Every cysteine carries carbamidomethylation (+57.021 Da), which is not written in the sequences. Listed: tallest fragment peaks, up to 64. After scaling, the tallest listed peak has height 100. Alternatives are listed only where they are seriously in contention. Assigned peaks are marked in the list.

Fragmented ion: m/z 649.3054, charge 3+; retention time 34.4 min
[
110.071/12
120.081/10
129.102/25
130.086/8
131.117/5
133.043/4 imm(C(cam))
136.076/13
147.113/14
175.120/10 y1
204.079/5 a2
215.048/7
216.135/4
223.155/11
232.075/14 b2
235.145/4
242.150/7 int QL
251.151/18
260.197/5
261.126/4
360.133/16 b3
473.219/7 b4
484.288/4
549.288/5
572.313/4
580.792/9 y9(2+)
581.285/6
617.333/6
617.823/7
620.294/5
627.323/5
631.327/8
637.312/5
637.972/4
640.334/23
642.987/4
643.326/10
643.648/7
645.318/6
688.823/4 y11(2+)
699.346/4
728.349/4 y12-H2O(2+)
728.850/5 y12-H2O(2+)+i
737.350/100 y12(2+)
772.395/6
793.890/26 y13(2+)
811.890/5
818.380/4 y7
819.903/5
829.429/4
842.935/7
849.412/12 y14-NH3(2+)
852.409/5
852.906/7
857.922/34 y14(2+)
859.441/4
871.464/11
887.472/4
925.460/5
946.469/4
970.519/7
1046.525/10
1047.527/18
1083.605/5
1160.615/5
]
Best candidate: ACQLPSEWRPLSEGCR
Match confidence: 0.99
Competing matches: none
PTMs: only the fixed ones | Molecular formula: C81H128N26O26S2 | Mass error: +0.5 ppm | Neutral mass: 1944.894 Da | Order not shown by the fragments: A1-C2, S6-E7, W8-R9, P10-C15

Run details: The sample: run type: standard. Ion dissociation was performed by HCD. The sample consists of synthetic peptides.